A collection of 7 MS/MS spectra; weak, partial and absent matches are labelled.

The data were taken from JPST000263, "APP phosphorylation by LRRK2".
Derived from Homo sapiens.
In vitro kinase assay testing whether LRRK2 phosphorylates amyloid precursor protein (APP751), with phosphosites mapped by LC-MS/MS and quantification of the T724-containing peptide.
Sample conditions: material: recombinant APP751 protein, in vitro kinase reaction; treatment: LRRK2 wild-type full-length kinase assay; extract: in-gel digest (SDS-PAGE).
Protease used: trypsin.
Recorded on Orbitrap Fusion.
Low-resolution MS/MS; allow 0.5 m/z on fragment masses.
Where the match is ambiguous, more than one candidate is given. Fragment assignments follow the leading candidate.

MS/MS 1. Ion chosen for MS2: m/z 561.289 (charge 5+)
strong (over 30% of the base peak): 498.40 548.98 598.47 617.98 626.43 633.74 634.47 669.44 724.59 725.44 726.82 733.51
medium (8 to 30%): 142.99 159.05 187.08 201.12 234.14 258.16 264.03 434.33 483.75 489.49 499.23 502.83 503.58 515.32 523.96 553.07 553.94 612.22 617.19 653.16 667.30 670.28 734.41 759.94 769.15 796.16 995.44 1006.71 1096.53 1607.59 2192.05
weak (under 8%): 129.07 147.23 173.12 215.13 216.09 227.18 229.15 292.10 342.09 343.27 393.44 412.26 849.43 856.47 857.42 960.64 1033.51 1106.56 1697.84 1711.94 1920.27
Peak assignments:
y1: 147.23
y2: 234.14
y8: 995.44
y8²⁺: 498.40
y9: 1096.53
y9²⁺: 548.98
y10²⁺: 598.47
y11²⁺: 633.74
y12²⁺: 669.44
y13²⁺: 726.82
b2: 292.10
b7²⁺: 434.33
b11²⁺: 626.43
b13²⁺: 733.51
b15: 1607.59
y1-H2O: 129.07
y20-H2O: 2192.05
b7-H2O: 849.43
b13-H2O²⁺: 724.59
b14-H2O²⁺: 759.94
a2: 264.03
b12-NH3²⁺ or b12-H2O²⁺: 667.30
Possible peptides:
- QYTSIHHGVVEVDAAVTPEERHLSK (prob. 99%)
Modified residues: none
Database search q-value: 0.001
Precursor neutral mass: 2801.409 Da

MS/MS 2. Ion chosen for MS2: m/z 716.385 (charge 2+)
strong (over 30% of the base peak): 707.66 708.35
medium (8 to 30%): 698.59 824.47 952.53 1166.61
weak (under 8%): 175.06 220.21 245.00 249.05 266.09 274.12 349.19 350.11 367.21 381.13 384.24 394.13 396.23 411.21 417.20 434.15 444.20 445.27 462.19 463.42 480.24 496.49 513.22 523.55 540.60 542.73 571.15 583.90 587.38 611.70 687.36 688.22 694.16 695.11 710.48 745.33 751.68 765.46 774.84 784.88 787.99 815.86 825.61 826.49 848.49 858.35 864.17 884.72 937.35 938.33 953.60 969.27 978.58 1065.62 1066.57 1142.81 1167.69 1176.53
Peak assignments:
y1: 175.06
y2: 274.12
y3: 411.21
y5: 687.36
y6: 824.47
y7: 952.53
y8: 1065.62
y9: 1166.61
y9²⁺: 583.90
b2: 266.09
b3: 367.21
b4: 480.24
b6: 745.33
y3-NH3: 394.13
b2-NH3: 249.05
b3-H2O: 349.19
b3-NH3: 350.11
b4-H2O: 462.19
parent-H2O²⁺: 707.66
parent-NH3²⁺: 708.35
y6+i: 825.61
y7+i: 953.60
y8+i: 1066.57
y9+i: 1167.69
Possible peptides:
- QHTLKHFEHVR (prob. 99%)
Modified residues: none
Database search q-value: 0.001
Precursor neutral mass: 1430.755 Da

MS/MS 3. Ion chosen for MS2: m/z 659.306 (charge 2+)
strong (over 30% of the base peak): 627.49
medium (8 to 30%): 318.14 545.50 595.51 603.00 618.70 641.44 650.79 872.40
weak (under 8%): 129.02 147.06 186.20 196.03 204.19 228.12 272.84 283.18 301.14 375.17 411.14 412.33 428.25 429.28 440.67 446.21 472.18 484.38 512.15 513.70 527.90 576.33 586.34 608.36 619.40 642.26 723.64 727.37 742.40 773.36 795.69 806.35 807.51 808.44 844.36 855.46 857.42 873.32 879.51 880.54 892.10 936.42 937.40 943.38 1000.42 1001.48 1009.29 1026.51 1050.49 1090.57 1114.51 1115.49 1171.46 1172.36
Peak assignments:
y1: 147.06
y2: 204.19
y3: 318.14
y4: 446.21
y7: 806.35
y8: 943.38
y8²⁺: 472.18
y10²⁺: 603.00
b2: 228.12
b3: 375.17
b4: 512.15
b6: 773.36
b7: 872.40
b8: 1000.42
b9: 1114.51
b10: 1171.46
y1-H2O: 129.02
y3-NH3: 301.14
y4-H2O: 428.25
y4-NH3: 429.28
y9²⁺ or y5: 545.50
y7+i: 807.51
b7+i: 873.32
b8+i: 1001.48
Possible peptides:
- LNM[+15.9949]HM[+15.9949]NVQNGK (prob. 99%)
Modified residues: oxidation on M3 and oxidation on M5
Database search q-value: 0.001
Precursor neutral mass: 1316.597 Da

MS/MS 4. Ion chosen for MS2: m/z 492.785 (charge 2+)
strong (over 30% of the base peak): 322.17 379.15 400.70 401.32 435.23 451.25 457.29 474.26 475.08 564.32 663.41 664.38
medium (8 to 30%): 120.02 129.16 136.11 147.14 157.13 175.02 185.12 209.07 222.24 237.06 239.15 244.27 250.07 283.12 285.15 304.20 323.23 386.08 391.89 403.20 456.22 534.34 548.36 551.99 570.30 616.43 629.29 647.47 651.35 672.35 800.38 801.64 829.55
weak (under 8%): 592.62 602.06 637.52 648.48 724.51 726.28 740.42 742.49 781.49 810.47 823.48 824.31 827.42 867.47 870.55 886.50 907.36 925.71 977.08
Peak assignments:
y1: 175.02
y3: 451.25
y4: 564.32
y5: 663.41
y6: 800.38
y6²⁺: 400.70
y7²⁺: 457.29
b2: 185.12
b3: 322.17
b5: 534.34
b7: 810.47
y6-H2O²⁺: 391.89
b4-H2O: 403.20
a2 or y1-H2O: 157.13
y2 or b3-H2O: 304.20
immonium F: 120.02
y5+i: 664.38
Possible peptides:
- ALHVLFER (prob. 99%)
Modified residues: none
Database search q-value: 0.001
Precursor neutral mass: 983.555 Da

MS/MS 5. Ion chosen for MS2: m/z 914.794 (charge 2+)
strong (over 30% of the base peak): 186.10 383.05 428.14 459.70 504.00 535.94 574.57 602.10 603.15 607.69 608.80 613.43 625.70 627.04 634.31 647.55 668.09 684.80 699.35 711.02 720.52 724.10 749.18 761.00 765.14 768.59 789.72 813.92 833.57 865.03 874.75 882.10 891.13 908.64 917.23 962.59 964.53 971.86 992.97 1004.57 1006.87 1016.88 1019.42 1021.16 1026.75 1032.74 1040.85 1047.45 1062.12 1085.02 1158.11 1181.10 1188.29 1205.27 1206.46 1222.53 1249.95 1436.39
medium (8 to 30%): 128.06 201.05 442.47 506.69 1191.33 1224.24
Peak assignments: no ion series assigned
Possible peptides: no confident match
Precursor neutral mass: 1827.573 Da

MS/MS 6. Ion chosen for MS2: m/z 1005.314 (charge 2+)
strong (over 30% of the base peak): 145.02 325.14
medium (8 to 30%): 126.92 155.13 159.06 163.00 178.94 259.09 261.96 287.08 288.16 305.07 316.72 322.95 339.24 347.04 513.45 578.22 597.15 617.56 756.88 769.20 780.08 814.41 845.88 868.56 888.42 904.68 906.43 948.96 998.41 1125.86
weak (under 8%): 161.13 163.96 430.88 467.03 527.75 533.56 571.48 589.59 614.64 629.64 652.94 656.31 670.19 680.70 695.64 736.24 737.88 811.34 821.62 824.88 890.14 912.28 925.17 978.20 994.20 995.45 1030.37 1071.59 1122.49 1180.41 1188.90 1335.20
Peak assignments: no ion series assigned
Possible peptides: unknown
Precursor neutral mass: 2008.613 Da

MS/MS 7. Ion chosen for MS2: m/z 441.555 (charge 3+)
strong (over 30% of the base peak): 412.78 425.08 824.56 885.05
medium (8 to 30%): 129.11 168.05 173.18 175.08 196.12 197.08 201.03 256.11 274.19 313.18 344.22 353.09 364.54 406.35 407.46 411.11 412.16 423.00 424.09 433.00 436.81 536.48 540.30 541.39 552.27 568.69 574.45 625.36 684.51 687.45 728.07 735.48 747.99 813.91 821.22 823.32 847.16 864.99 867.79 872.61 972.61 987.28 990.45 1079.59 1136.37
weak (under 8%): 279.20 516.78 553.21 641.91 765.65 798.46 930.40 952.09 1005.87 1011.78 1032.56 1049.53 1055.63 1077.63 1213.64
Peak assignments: no ion series assigned
Possible peptides: no confident match
Precursor neutral mass: 1321.643 Da